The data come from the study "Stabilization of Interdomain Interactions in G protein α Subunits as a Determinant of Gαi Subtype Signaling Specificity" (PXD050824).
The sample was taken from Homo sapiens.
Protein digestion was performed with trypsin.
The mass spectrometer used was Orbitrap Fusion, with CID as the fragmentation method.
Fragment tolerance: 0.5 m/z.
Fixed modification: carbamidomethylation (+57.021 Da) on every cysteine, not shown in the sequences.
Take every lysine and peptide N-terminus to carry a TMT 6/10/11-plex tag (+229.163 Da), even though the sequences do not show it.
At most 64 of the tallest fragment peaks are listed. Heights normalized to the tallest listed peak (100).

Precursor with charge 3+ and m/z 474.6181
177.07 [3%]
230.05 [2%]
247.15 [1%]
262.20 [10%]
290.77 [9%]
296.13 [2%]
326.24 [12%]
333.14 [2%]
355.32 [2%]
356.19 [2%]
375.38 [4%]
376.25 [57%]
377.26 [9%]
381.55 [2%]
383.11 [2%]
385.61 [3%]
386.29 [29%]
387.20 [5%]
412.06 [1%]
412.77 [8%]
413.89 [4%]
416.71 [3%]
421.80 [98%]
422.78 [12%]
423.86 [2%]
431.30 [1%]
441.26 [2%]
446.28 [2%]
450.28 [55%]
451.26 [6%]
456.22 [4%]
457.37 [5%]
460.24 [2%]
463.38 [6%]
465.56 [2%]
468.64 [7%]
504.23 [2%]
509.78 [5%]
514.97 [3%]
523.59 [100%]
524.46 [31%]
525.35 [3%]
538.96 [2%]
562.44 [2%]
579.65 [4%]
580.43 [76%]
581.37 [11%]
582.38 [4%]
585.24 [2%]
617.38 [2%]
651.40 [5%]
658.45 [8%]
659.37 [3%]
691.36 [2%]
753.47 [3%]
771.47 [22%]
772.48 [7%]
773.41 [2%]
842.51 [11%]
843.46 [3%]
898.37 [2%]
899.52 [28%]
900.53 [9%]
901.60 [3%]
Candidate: ALEDLAGFK - tentative; else AIEDLAGFK - tentative
Mass alone cannot separate the I and L versions.
Observed mass: 1420.832 Da
What each peak is (top candidate):
376.25 y1
262.20 y2 2+
580.43 y3
290.77 y3 2+
651.40 y4
326.24 y4 2+
658.45 b4
771.47 b5
842.51 b6
421.80 b6 2+
899.52 b7
450.28 b7 2+
753.47 b5-H2O
412.77 b6-H2O 2+
441.26 b7-H2O 2+
386.29 a2 or b5 2+
523.59 b8 2+ or y2
377.26 y1 13C
581.37 y3 13C
659.37 b4 13C
772.48 b5 13C
843.46 b6 13C
900.53 b7 13C